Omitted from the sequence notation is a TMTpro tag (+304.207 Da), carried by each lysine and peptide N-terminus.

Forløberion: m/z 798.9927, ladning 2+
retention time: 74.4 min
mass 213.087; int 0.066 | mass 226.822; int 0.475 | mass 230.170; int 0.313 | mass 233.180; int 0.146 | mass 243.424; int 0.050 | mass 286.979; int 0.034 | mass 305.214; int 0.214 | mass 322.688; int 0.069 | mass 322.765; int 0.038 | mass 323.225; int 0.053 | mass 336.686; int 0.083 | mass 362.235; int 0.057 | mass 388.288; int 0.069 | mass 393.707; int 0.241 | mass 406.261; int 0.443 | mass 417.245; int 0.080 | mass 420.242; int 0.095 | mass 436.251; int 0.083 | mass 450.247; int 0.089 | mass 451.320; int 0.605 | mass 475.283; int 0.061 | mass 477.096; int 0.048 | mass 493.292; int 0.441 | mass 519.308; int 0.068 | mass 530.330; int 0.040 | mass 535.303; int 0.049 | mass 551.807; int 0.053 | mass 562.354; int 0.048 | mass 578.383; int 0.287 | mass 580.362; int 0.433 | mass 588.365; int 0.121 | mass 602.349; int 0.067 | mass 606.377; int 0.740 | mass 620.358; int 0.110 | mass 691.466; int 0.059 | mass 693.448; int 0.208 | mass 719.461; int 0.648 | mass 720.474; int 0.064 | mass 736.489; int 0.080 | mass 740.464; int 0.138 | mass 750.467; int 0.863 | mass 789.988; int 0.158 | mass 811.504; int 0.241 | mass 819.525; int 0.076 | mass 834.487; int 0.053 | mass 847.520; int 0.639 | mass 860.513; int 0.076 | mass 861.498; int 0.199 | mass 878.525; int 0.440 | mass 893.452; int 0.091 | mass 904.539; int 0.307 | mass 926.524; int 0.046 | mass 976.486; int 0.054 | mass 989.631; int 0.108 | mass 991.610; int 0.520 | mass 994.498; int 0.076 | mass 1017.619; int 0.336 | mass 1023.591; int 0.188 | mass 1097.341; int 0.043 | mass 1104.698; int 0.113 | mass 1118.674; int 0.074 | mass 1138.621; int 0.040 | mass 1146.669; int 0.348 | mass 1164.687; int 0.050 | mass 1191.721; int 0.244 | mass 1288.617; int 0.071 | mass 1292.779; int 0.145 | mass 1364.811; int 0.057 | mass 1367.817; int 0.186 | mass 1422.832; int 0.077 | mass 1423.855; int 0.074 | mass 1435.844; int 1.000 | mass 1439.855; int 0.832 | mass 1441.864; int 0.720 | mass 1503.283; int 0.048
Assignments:
cleaved tag 305.21
b1+ 406.26
y1+ 451.32
b2-H2O+ 475.28
b2+ 493.29
y2-H2O+ 562.35
a3+ 578.38
y2+ 580.36
b3-H2O+ 588.37
b3+ 606.38
a4+ 691.47
y3+ 693.45
b4+ 719.46
y4+ 750.47
precursor-H2O++ 789.99
a5+ 819.53
b5+ 847.52
y5-H2O+ 860.51
y5-NH3+ 861.50
y5+ 878.53
b6+ 904.54
a7+ 989.63
y6+ 991.61
b7+ 1017.62
y7+ 1104.70
a8+ 1118.67
b8+ 1146.67
y8+ 1191.72
Proposed peptides:
#1 TSILQGLEK [99%]
PTMs: only the fixed ones
Calculated mass: 1595.9744 Da
Precursor error: -2.2 ppm
Bond coverage: 8 of 8
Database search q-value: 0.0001

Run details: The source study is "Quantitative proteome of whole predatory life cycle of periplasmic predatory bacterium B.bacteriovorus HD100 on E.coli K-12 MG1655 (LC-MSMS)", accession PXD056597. This one is from Bdellovibrio bacteriovorus HD100. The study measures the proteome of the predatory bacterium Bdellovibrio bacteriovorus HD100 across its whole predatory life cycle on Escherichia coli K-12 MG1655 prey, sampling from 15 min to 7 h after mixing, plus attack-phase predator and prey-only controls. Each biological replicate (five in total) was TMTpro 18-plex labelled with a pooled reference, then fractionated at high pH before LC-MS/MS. Conditions of this sample: strain: HD100 and K-12 MG1655; material: cell pellet; genotype: wild type; medium: Ca/HEPES buffer. Proteins were digested with trypsin. Data were collected on Orbitrap Fusion Lumos.